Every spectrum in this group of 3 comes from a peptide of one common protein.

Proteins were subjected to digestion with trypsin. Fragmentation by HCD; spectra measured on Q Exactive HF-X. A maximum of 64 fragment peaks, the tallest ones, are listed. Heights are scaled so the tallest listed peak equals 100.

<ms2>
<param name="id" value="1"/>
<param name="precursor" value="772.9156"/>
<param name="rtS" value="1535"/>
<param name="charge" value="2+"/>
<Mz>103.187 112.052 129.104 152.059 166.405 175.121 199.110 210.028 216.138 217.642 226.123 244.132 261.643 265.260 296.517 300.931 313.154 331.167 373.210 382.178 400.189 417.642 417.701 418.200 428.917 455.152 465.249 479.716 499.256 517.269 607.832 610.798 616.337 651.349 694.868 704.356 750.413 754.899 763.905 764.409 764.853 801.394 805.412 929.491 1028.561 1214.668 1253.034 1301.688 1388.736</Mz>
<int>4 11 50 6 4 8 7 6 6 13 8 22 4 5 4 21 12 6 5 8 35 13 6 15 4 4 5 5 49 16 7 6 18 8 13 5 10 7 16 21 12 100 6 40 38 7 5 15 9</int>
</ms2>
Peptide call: [+57.0215]-VSSSVVKPNNEATR (0.90)
Matched peaks: 801.394 y7, 129.104 a1, 499.256 b5-18, 929.491 y8, 1028.561 y9, 400.189 b4-18, 244.132 b2, 764.409 p-17^2+, 616.337 b6, 517.269 b5, 763.905 p-18^2+, 418.200 b4, 1301.688 y12, 694.868 y13^2+, 313.154 b3-18, 1388.736 y13, 226.123 b2-18, 651.349 y12^2+, 175.121 y1, 1214.668 y11, 607.832 y11^2+, 331.167 b3, 216.138 a2, 465.249 y8^2+, 373.210 SSVV internal

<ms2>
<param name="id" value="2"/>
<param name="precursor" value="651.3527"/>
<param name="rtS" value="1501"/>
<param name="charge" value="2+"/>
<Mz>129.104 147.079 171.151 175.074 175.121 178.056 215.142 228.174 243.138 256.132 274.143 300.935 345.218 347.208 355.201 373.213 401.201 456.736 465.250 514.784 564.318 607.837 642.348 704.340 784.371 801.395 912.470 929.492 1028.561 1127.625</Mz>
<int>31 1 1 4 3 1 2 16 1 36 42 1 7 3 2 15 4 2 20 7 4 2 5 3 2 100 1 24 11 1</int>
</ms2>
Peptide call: SSVVKPNNEATR (0.99)
Matched peaks: 801.395 y7, 274.143 b3, 256.132 b3-18, 929.492 y8, 465.250 y8^2+, 228.174 VK internal, 373.213 b4, 1028.561 y9, 514.784 y9^2+, 345.218 a4, 642.348 p-18^2+, 564.318 y10^2+, 175.074 b2, 401.201 y7^2+, 347.208 y3, 175.121 y1, 704.340 y6, 607.837 y11^2+, 784.371 y7-17, 355.201 b4-18, 456.736 y8-17^2+, 912.470 y8-17, 147.079 a2, 1127.625 y10

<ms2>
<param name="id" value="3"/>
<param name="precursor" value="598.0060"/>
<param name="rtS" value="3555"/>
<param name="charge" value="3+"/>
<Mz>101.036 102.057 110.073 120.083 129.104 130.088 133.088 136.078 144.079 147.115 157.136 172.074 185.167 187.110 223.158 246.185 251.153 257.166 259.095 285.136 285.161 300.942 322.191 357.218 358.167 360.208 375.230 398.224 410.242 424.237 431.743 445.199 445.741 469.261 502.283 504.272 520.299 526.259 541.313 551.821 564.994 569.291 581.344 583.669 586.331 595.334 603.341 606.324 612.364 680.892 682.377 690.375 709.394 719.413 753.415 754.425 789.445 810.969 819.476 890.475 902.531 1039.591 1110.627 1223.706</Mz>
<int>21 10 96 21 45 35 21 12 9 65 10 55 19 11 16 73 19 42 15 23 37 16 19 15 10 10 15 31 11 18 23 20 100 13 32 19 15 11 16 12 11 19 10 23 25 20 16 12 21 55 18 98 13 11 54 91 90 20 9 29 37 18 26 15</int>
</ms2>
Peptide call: [+43.0058]-GAIFHIAHLVSVEEVK (0.85)
Matched peaks: 445.741 b8^2+, 690.375 y6, 110.073 Imm-H, 754.425 y13^2+, 789.445 y7, 246.185 y2, 147.115 y1, 680.892 y12^2+, 172.074 b2, 753.415 b7, 129.104 y1-18, 257.166 a3, 902.531 y8, 285.161 b3, 130.088 y1-17, 502.283 b9^2+, 398.224 IFH internal, 890.475 b8, 1110.627 y10, 586.331 b11-18^2+, 285.136 FH internal, 101.036 b1, 612.364 y11^2+, 120.083 Imm-F, 810.969 y14^2+, 445.199 SVEE internal, 595.334 b11^2+, 251.153 HI internal, 504.272 y4, 322.191 HIA internal, 569.291 b5, 1039.591 y9, 682.377 b6, 603.341 y5, 223.158 HI-28 internal, 357.218 y3-18, 375.230 y3, 1223.706 y11, 520.299 y9^2+, 259.095 EE internal, 709.394 b13^2+, 469.261 AIFH internal, 551.821 b10^2+, 187.110 VS internal, 102.057 Imm-E, 358.167 VEE internal, 144.079 a2

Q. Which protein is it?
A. Large ribosomal subunit protein uL30 (rpmD, A0AB35G0S4, Leuconostoc gelidum).

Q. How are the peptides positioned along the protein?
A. VSSSVVKPNNEATR (31-44), SSVVKPNNEATR (33-44), GAIFHIAHLVSVEEVK (45-60).

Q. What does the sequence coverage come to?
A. 50%, that is 30 of 60 residues.